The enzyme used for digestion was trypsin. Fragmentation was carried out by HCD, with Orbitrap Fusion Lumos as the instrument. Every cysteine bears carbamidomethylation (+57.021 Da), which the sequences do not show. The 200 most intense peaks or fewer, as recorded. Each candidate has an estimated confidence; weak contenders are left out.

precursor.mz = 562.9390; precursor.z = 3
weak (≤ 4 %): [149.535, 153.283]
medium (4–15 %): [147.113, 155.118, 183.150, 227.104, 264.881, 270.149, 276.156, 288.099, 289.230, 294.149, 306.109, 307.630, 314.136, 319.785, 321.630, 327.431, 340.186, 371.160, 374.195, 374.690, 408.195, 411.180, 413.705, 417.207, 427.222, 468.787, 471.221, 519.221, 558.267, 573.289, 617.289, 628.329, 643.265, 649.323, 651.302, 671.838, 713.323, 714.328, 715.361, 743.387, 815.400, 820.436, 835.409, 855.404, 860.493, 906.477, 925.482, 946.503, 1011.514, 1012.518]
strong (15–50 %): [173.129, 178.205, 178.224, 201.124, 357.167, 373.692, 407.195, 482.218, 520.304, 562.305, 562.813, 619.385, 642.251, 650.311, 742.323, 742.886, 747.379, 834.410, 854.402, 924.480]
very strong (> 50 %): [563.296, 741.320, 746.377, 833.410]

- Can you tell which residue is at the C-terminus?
  Lysine (K)

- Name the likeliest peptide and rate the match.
  CLHACVISPEIMEK [secure, 99%]

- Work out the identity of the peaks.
  - y1, 147.113
- int IS-CO, 173.129
- int IS, 201.124
- int PE, 227.104
- y2, 276.156
- int SPE, 314.136
- b5++, 321.630
- int PEI, 340.186
- b6++, 371.160
- y6++, 373.692
- y6++ M+1, 374.195
- y3, 407.195
- y3 M+1, 408.195
- b3, 411.180
- y7++, 417.207
- int ISPE, 427.222
- b8++, 471.221
- b4, 482.218
- b5, 642.251
- y5, 649.323
- a6, 713.323
- a6 M+1, 714.328
- b6, 741.320
- b6 M+1, 742.323
- y6, 746.377
- y6 M+1, 747.379
- y7-H2O, 815.400
- y7, 833.410
- y7 M+1, 834.410
- y7 M+2, 835.409
- b7, 854.402
- b7 M+1, 855.404
- y8, 946.503

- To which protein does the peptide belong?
  Complement factor H (CFH, H9H3P6), residues 1163 to 1176 (shared; other genes: 1).

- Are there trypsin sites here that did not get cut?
  There are none.

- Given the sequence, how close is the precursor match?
  We calculate m/z 562.9386, so the error is +0.7 ppm.